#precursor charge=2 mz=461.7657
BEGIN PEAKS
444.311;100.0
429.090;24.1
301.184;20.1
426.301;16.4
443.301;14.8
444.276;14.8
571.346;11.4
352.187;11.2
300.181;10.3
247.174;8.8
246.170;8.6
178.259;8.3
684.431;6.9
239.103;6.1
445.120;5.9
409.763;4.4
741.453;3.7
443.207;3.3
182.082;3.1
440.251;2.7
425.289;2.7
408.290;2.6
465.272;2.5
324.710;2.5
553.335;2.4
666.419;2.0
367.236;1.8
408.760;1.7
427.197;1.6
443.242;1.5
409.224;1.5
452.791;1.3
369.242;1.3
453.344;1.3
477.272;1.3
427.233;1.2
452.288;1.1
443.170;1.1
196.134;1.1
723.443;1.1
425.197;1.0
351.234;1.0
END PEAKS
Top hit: DLKTLIGY [80%]; or TVGSLILGY [5%]
Another sequence also explains some of the peaks.
Precursor neutral mass: 921.517 Da
Matched peaks, assuming the first: 571.346 [b5] | 352.187 [y3] | 684.431 [b6] | 239.103 [y2] | 741.453 [b7] | 182.082 [y1] | 440.251 [b4-H2O] | 465.272 [y4] | 553.335 [b5-H2O] | 666.419 [b6-H2O] | 723.443 [b7-H2O]

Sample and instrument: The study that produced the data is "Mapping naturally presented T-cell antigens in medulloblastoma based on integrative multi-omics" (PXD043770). Source species: Homo sapiens. Experimental condition: material: brain tumor tissue; clinical group: medulloblastoma; extract: HLA class I immunoprecipitation (W6/32). Proteolytic digestion was not part of the sample preparation. MS instrument: Orbitrap Fusion Lumos | fragmentation: CID.